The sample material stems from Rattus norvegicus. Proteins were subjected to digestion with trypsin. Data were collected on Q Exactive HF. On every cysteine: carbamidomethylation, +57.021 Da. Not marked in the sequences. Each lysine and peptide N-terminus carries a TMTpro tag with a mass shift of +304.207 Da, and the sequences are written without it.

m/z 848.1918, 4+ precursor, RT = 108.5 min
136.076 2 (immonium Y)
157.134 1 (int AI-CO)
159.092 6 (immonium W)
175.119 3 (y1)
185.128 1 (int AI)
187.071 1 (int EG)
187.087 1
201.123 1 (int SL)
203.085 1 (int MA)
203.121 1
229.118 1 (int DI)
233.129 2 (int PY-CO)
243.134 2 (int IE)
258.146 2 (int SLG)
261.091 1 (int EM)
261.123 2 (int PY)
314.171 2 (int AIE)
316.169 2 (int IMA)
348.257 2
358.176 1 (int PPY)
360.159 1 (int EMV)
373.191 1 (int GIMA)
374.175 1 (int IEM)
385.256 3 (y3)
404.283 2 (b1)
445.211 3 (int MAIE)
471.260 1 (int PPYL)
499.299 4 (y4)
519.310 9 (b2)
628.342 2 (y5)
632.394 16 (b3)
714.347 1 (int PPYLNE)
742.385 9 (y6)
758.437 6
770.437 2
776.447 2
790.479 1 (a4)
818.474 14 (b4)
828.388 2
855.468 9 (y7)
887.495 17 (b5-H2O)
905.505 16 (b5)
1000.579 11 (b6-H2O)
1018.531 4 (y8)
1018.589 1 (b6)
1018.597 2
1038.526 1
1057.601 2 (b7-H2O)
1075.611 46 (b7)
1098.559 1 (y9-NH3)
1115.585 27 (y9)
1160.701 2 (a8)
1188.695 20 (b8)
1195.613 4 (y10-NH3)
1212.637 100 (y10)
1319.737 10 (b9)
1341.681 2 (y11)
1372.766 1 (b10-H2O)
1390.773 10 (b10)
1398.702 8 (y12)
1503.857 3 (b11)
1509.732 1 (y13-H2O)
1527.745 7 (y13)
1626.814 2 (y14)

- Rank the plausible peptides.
  VDIWSLGIMAIEMVEGEPPYLNENPLR
ID confidence: 99%